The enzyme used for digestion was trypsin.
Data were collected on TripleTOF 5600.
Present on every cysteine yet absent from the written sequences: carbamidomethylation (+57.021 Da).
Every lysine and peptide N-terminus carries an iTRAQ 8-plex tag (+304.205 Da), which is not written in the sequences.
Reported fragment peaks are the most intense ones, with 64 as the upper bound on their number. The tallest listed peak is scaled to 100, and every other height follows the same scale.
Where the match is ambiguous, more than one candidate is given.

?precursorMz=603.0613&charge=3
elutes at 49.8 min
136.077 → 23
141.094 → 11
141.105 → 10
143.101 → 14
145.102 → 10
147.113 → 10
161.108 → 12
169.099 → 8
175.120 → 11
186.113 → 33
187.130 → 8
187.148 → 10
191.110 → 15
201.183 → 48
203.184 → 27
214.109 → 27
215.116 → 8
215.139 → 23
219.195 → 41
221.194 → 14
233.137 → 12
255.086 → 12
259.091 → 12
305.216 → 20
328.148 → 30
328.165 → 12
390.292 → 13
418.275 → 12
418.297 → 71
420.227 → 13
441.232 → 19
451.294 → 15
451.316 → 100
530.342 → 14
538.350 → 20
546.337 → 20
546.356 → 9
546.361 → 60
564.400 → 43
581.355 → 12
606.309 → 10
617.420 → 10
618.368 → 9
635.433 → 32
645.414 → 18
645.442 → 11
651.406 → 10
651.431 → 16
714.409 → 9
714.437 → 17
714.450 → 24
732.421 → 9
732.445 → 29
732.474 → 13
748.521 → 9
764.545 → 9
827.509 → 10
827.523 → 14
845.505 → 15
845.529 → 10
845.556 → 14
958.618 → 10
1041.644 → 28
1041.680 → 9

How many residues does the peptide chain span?
Number of residues: 11.

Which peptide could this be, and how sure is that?
LQVSLITLALK (very high)

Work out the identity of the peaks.
a1 at 390.292 | b1 at 418.297 | y1 at 451.316 | b2 at 546.356 | y2 at 564.400 | a3 at 617.420 | y3 at 635.433 | b3 at 645.414 | b4-H2O at 714.450 | b4 at 732.445 | y4 at 748.521 | b5-H2O at 827.523 | b5 at 845.529 | b6 at 958.618 | b7-H2O at 1041.644

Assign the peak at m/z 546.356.
That peak, m/z 546.356, is b2: the first 2 residues (LQ), charge 1+.

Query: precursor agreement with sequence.
Theory gives m/z 603.0674; the error is then -10.1 ppm.

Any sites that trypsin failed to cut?
No missed sites.